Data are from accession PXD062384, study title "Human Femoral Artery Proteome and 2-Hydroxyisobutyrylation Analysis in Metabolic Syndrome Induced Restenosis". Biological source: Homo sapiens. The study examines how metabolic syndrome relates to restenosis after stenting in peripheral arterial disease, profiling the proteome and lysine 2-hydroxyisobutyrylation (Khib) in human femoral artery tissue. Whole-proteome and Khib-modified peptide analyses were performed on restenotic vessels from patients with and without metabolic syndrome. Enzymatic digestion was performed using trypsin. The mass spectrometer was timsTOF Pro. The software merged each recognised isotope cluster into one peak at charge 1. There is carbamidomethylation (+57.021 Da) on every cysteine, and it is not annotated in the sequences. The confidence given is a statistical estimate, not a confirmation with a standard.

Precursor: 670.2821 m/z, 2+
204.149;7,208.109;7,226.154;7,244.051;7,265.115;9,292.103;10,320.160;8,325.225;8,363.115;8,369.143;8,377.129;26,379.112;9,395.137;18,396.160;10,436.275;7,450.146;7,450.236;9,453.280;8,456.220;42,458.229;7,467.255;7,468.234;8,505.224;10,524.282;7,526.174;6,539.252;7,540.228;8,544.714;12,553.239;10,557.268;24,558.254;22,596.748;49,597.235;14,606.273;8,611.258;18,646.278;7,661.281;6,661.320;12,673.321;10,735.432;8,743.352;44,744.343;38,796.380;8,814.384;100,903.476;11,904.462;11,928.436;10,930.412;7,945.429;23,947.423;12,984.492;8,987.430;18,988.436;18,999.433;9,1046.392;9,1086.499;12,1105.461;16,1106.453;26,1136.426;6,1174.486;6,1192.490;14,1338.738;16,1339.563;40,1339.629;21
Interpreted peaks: 814.384 = y7, 596.748 = y10^2, 743.352 = y6, 456.220 = y4, 1339.563 = p, 377.129 = b3-H2O, 557.268 = y5, 945.429 = y8, 395.137 = b3, 1105.461 = y9, 597.235 = b10^2, 1192.490 = y10, 544.714 = y9-NH3^2, 553.239 = y9^2, 379.112 = int. SCM, 363.115 = int. CMA, 796.380 = y7-H2O, 450.146 = int. SCMA, 539.252 = y5-H2O, 661.281 = p-H2O^2, 1174.486 = y10-H2O, 1136.426 = b9, 526.174 = b4
Call: FSCMAWTHDGK
Conf.: 99%
Formula: C58H82N16O17S2
Monoisotopic mass: 1338.5485 Da
Protein match: Prolyl endopeptidase (PREP, P48147)
Taxon: Homo sapiens
Stretches of unproven order: H8-D9